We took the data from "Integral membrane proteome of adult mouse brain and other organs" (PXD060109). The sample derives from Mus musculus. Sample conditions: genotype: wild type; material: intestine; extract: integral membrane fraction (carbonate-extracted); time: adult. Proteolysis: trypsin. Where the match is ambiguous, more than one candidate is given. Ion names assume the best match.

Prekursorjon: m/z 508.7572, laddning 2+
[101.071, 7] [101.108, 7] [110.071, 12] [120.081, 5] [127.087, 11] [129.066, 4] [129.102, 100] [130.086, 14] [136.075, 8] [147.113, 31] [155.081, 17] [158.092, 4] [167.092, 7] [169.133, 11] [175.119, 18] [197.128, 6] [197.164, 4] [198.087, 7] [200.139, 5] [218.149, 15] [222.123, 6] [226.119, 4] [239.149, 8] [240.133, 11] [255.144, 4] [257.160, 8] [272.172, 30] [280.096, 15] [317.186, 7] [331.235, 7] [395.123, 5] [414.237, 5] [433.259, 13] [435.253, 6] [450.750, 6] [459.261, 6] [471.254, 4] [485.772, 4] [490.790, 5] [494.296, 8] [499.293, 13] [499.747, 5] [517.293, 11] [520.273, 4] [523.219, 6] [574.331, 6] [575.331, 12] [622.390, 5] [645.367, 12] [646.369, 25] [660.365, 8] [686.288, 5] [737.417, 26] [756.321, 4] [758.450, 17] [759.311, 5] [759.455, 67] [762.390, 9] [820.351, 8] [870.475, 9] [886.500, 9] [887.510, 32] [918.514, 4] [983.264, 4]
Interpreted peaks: 147.113 is y1, 218.149 is y2, 331.235 is y3, 494.296 is y4, 622.390 is y5, 737.417 is y6, 433.259 is y7++, 280.096 is b2, 395.123 is b3, 523.219 is b4, 686.288 is b5, 129.102 is y1-H2O, 130.086 is y1-NH3, 200.139 is y2-H2O, 499.747 is parent-H2O++, 520.273 is int. DKYL, 101.108 is imm(K), 136.075 is imm(Y)
Putative peptide: C[Trioxidation]KDKYLAK [good]
Monoisotopic mass: 1015.5008 Da; Backbone bonds with an ion: 7 of 7; Source protein: 55 kDa erythrocyte membrane protein (Mpp1, P70290); Position in protein: 251-258; Measured neutral mass: 1015.500 Da; Order not fixed by the main ion series: none